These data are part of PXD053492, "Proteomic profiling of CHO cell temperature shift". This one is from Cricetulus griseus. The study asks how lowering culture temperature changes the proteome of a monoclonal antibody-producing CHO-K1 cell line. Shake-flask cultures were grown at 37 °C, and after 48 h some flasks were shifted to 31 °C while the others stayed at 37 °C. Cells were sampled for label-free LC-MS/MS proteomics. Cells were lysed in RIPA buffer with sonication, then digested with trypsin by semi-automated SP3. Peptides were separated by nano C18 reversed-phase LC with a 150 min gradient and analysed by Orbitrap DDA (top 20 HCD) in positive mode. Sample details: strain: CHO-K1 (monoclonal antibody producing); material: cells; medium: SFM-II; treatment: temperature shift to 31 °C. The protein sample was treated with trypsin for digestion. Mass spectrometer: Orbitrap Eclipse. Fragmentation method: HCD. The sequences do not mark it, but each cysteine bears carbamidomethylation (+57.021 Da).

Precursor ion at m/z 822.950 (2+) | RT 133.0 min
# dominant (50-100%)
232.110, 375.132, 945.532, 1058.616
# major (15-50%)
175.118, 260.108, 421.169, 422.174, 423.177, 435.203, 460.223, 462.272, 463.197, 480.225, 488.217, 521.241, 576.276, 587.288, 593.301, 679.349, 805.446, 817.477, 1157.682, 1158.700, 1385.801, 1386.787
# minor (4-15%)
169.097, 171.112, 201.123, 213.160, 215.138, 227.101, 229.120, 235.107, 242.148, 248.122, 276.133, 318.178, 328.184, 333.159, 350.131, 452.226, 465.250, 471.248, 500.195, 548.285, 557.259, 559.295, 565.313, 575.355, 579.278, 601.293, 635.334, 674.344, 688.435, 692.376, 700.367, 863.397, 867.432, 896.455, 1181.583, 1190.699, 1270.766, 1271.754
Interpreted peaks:
y1: 175.118
y4: 462.272
y5: 575.355
y6: 688.435
y7: 817.477
y8: 945.532
y9: 1058.616
y10: 1157.682
y11: 1270.766
y12: 1385.801
b2: 260.108
b3: 375.132
b4: 488.217
b5: 587.288
b6: 700.367
a2: 232.110
a4: 460.223
internal IS: 201.123
internal LV: 213.160
internal DL: 229.120
internal IQ: 242.148
internal VDL: 328.184
Best match: CVDLVIQELISTVR (0.99)
Formula: C71H125N19O23S; Bonds covered: 10 of 13; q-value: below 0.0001; Measured neutral mass: 1643.885 Da; Residues whose order the peaks leave open: C1-V2, S11-V13